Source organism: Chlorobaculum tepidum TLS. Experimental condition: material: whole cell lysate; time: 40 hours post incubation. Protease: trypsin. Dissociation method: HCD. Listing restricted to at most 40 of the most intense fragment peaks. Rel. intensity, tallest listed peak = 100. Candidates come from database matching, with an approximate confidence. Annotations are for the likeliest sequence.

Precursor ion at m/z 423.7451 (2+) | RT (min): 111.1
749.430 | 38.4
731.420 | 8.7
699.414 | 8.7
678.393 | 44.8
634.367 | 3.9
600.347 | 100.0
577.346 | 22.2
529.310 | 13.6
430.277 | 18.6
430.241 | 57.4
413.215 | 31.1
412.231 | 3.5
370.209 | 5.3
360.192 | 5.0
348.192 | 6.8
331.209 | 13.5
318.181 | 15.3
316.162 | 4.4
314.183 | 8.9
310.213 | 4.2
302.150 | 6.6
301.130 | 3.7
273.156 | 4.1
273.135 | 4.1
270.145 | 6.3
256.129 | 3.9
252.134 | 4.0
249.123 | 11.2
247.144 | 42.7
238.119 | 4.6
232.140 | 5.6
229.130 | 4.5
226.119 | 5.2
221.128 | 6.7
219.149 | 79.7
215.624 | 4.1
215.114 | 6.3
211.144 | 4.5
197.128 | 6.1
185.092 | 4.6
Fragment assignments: 430.241 -> y4, 215.624 -> y4^2, 529.310 -> y5 +V, 600.347 -> y6 +A, 699.414 -> y7 +V, 247.144 -> b2 +FV, 318.181 -> b3 +A, 316.162 -> y3-NH3, 412.231 -> y4-H2O, 413.215 -> y4-NH3, 219.149 -> a2, 185.092 -> internal PS, 197.128 -> internal VP, 238.119 -> internal PSA-H2O, 256.129 -> internal PSA
Peptide: FVAVPSAR (98%)
Mods: none
Elemental formula: C39H63N11O10
Precursor error: -0.3 ppm
Matched intensity: 60%
Protein match: CRISPR-associated protein, CT1975 family (CT1975, Q8KB23)
Termini: one end was not made by the enzyme
Order not fixed by the main ion series: P5-R8